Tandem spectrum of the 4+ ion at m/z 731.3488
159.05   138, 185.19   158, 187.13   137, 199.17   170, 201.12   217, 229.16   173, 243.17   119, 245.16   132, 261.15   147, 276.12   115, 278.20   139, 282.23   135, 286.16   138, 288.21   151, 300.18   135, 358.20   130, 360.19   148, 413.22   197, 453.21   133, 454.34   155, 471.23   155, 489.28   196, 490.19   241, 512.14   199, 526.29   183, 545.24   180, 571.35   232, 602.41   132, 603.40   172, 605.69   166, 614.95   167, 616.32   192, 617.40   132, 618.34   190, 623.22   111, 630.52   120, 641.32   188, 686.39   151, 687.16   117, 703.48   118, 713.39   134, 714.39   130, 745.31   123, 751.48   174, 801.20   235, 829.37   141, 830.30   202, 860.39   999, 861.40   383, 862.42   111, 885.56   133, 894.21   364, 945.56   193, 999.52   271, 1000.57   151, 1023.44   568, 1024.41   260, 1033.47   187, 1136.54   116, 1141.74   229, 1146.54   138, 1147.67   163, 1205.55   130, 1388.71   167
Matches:
1. RMPC(+57.02)AEDYLSVVLNQLC(+305.07)VLHEK 85%
Modifications: carbamidomethylation on C4 and glutathionylation on C17; Calculated monoisotopic mass: 2921.3544 Da; Share of listed intensity explained: 44%; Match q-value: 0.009; From protein: Albumin (ALB, P02768); Residues: 469-490; Species: Homo sapiens; Stretches of unproven order: R1-M2, P3-C4, S10-V11, L13-Q15, C17-V18, E21-K22
Assignments: 276.12 (y2), 288.21 (b2), 413.22 (y3), 512.14 (b8(2+)), 526.29 (y4), 545.24 (b4), 616.32 (b5), 745.31 (b6), 751.48 (y10(2+)), 801.20 (y11(2+)), 860.39 (b7), 861.40 (b7 isotope), 894.21 (y13(2+)), 945.56 (b16(2+)), 1023.44 (b8), 1024.41 (b8 isotope), 1033.47 (y6), 1136.54 (b9), 1146.54 (y7), 1205.55 (b10-H2O), 1388.71 (y9 or b21(2+))

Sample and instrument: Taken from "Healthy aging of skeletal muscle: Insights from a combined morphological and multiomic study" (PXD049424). The sample originates from Homo sapiens. Sample conditions: material: skeletal muscle biopsy; clinical group: healthy (no neuromuscular disorder); extract: whole tissue protein lysate, tryptic digest. The peptides result from digestion with trypsin. MS/MS on Orbitrap Fusion Lumos, fragmentation by HCD. Fragment masses are of low resolution, good to about 0.5 m/z.